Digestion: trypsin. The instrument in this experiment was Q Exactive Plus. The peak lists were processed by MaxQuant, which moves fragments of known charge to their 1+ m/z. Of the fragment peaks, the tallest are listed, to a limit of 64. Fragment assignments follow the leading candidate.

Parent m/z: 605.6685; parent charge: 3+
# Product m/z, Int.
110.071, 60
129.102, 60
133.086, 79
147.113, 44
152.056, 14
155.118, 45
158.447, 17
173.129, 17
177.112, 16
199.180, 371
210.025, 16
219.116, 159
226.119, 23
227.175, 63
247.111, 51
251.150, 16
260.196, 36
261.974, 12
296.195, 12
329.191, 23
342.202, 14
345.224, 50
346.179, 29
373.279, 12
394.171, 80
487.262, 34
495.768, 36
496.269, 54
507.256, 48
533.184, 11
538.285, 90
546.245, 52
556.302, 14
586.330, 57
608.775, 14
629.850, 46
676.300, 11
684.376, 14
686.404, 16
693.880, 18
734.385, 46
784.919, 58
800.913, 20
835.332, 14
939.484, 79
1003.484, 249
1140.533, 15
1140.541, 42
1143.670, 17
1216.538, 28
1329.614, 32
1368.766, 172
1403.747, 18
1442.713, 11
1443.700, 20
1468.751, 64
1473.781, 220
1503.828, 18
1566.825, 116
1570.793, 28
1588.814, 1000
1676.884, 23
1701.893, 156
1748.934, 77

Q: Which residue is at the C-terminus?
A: Lysine, K.

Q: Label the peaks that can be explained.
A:
m/z 1588.814: y14+
m/z 199.180: a2+
m/z 1473.781: y13+
m/z 1701.893: y15+
m/z 227.175: b2+
m/z 129.102: y1-H2O+
m/z 629.850: y11++
m/z 147.113: y1+
m/z 1140.541: b10-NH3+
m/z 260.196: y2+
m/z 1570.793: y14-H2O+
m/z 693.880: y12++
m/z 1143.670: y10+
m/z 342.202: b3+
m/z 373.279: y3+
m/z 1442.713: b13+

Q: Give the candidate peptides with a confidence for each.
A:
1. LIDSQDVETRGVEILK	99%

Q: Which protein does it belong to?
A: CTP synthase (pyrG, P0A7E7), residues 327 to 342.

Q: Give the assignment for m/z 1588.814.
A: m/z 1588.814 is y14+: the last 14 residues (DSQDVETRGVEILK), charge 1+.

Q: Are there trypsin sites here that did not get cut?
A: Missed sites: 1, after R10.